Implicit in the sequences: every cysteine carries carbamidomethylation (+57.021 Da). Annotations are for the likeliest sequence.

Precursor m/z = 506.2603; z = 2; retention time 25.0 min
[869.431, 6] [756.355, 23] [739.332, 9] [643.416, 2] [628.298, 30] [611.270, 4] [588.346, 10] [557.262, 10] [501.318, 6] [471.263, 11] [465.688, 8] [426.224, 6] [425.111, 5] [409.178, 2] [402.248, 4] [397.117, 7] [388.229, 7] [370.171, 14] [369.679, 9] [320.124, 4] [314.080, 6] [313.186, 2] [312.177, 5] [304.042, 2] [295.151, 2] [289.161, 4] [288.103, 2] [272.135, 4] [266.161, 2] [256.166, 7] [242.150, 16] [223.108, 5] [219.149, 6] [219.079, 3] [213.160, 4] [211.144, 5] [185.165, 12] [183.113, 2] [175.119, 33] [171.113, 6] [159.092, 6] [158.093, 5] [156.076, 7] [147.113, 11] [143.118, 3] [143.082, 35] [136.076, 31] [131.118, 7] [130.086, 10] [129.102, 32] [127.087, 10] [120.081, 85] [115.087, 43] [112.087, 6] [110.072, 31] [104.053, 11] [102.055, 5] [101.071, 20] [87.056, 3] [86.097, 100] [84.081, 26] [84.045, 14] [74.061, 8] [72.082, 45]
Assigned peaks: y1+ +R (175.119) | y2+ +H (312.177) | y3+ +N (426.224) | y4+ +M (557.262) | y5+ +A (628.298) | y6+ +Q (756.355) | b1+ +[Carbamyl]-V (143.082) | b2+ +I (256.166) | y1-NH3+ (158.093) | y2-NH3+ (295.151) | y5-NH3+ (611.270) | y6-NH3+ (739.332) | y6-NH3++ (370.171) | a1+ (115.087) | internal IQ (242.150) | internal IQA (313.186) | V immonium (72.082) | Q-NH3 immonium (84.045) | L/I immonium (86.097) | N immonium (87.056) | Q immonium (101.071) | M immonium (104.053) | H immonium (110.072) | R-NH3 immonium (112.087)
Best match: [Carbamyl]-VIQAMNHR
Confidence: almost certain, 99%
Molecular formula: C41H70N16O12S
Calculated mass: 1010.5080 Da
Precursor mass error: -1.9 ppm
Intensity explained: 55%
From protein: DnaJ homolog subfamily C member 13 (DNAJC13, O75165)
Protein's organism: Homo sapiens

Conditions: Taxon: Homo sapiens. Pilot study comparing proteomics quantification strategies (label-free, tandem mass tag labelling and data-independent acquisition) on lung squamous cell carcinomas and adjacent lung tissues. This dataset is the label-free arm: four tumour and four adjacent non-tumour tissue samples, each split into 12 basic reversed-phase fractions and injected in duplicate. Conditions of this sample: material: lung tissue; clinical group: lung squamous cell carcinoma tumor; method: label-free LC-MS/MS, Q Exactive, basic reversed-phase fractionation; fraction: bRPLC fraction 03. The peptides result from digestion with trypsin. MS2 fragmentation method: HCD.